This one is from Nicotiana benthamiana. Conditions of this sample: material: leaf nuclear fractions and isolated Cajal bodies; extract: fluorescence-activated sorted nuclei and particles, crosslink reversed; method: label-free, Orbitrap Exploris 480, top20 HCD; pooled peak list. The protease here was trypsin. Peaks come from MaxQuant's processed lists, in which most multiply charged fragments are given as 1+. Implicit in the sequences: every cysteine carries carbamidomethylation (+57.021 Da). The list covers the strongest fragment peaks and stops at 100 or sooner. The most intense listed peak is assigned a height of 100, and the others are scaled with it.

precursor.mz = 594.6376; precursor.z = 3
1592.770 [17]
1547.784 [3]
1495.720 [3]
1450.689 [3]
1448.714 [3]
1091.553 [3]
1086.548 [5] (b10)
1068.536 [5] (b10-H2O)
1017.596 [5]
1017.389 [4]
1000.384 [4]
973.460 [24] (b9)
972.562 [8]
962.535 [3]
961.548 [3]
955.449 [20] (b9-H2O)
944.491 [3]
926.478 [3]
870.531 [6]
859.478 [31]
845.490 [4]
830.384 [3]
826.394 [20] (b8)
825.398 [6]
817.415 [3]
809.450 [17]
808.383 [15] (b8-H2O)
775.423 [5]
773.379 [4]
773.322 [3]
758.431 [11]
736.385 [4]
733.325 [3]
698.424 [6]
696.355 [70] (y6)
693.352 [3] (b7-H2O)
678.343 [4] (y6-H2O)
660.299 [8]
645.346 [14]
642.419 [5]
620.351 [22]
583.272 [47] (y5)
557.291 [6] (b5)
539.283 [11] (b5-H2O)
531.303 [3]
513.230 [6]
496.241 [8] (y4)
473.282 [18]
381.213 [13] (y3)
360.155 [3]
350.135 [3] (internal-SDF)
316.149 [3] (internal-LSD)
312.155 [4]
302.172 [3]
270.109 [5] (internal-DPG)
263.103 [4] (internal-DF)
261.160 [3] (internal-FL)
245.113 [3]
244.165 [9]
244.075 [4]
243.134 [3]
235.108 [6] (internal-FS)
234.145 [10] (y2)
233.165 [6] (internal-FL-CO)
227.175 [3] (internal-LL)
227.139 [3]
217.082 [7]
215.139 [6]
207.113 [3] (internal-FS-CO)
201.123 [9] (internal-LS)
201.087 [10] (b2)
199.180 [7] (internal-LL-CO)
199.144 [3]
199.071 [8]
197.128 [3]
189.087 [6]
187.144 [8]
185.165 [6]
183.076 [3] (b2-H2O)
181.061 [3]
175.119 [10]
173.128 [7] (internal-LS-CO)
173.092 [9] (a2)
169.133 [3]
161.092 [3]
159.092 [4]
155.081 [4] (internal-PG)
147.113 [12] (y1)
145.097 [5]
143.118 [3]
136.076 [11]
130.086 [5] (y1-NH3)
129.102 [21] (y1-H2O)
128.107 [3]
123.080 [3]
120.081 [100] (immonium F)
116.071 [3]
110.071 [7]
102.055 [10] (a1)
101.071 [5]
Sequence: EAIKDPGDFLLSDFSK
Probability correct: 99%
Competing matches: nothing close
Modified residues: none
Molecular formula: C81H124N18O27
Calculated monoisotopic mass: 1780.8883 Da
Precursor mass error: +1.5 ppm
Matched intensity: 56%
Residues the ladder does not order: E1-A2, I3-D5, P6-D8